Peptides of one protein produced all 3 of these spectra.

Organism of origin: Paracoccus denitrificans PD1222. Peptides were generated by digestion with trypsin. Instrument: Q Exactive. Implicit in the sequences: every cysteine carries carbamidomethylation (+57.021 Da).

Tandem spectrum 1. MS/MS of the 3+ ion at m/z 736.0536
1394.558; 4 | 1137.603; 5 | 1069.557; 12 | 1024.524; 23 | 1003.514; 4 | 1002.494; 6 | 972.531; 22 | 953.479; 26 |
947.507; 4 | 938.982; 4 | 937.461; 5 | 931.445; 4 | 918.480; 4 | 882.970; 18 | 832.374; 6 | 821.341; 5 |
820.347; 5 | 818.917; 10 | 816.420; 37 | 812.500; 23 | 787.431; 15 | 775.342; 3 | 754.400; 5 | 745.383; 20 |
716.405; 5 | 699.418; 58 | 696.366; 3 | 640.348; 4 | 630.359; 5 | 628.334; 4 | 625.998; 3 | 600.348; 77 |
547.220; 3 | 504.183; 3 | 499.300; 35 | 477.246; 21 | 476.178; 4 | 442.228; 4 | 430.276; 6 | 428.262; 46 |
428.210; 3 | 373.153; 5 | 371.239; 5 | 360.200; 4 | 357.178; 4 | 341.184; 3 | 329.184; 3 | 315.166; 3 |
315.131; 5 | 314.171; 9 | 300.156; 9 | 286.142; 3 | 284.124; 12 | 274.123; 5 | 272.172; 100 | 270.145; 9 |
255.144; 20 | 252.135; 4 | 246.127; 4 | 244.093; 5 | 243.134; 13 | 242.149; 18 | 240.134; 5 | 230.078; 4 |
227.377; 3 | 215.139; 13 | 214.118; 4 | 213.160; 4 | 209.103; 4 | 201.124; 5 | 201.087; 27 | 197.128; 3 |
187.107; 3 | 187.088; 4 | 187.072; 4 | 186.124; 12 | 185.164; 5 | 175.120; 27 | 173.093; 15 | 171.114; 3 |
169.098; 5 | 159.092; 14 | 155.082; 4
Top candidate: AEIQKELDAAIAHADAEIAAR (0.99)
Fragment matches: {"a2": 173.093, "y1": 175.120, "b2": 201.087, "int LDA": 300.156, "b3": 314.171, "b6-H2O++": 341.184, "y4": 430.276, "b4": 442.228, "y9++": 477.246, "y6": 630.359, "y13++": 640.348, "y7": 745.383, "y15++": 754.400, "y8": 816.420, "y16++": 818.917, "y17++": 882.970, "y9": 953.479, "y10": 1024.524, "b10": 1069.557, "y11": 1137.603}

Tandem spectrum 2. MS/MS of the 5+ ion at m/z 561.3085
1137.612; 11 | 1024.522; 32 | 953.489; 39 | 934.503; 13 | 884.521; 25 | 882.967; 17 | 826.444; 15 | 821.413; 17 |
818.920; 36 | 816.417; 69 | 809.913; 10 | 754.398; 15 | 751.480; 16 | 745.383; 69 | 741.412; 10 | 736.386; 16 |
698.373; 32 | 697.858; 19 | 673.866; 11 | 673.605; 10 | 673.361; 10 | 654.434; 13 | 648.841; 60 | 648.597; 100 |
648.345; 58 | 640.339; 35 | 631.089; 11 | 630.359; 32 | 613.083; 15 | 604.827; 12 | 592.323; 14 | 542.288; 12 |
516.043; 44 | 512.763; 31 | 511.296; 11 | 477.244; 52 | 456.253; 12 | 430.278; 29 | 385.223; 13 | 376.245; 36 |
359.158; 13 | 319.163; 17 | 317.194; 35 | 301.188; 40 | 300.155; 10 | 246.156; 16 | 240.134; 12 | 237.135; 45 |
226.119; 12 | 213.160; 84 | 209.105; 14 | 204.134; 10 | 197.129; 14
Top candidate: IVAANKAEIQKELDAAIAHADAEIAAR (0.99)
Fragment matches: {"int AH": 209.105, "b2": 213.160, "y2": 246.156, "int LDA": 300.155, "y3": 317.194, "int AANK": 385.223, "y4": 430.278, "y9++": 477.244, "y10++": 512.763, "y5-NH3": 542.288, "y12++": 604.827, "y6": 630.359, "y13++": 640.339, "y14++": 697.858, "y7": 745.383, "y15++": 754.398, "y16-H2O++": 809.913, "y8": 816.417, "y16++": 818.920, "y17++": 882.967, "y9": 953.489, "y10": 1024.522, "y11": 1137.612}

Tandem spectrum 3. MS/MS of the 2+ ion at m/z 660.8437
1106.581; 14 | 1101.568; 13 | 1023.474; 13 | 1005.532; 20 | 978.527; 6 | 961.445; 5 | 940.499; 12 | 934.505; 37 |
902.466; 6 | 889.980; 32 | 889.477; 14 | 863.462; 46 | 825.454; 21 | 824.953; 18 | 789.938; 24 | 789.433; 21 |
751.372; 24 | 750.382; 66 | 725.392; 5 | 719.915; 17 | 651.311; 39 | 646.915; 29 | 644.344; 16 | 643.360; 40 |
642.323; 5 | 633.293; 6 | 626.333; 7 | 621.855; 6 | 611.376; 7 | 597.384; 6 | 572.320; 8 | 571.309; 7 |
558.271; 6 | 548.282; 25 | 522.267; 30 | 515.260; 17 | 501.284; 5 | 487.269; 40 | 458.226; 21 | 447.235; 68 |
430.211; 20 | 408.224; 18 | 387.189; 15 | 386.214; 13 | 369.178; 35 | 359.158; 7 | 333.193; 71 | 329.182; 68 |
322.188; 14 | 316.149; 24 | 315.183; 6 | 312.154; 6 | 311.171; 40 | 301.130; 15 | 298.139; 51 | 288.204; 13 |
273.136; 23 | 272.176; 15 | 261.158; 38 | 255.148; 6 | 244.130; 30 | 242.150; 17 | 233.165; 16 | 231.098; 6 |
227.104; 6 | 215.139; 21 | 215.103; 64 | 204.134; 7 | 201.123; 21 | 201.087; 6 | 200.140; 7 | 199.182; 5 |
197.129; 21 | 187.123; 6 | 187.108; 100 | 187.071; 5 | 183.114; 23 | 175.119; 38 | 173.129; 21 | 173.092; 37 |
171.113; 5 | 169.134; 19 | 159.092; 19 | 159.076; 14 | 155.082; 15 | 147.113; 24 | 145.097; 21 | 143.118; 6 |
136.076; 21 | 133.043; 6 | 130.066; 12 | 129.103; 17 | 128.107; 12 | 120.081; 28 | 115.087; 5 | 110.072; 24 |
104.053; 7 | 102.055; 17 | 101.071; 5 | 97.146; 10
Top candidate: DVTAALVENFGGK (0.99)
Fragment matches: {"imm. E": 102.055, "imm. F": 120.081, "y1-H2O": 129.103, "y1": 147.113, "a2": 187.108, "y2": 204.134, "b2": 215.103, "y3-NH3": 244.130, "y3": 261.158, "b3-H2O": 298.139, "b3": 316.149, "b4-H2O": 369.178, "b4": 387.189, "y4": 408.224, "b5": 458.226, "y5": 522.267, "b6": 571.309, "y6-H2O": 633.293, "y6": 651.311, "y7": 750.382, "y8": 863.462, "y9": 934.505, "y10": 1005.532, "y11": 1106.581}

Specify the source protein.
ATP synthase subunit b (atpF, A1B617).

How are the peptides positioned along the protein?
IVAANKAEIQKELDAAIAHADAEIAAR (133-159), AEIQKELDAAIAHADAEIAAR (139-159), DVTAALVENFGGK (184-196).

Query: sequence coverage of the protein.
The covered part amounts to 40 of 215 residues (19%).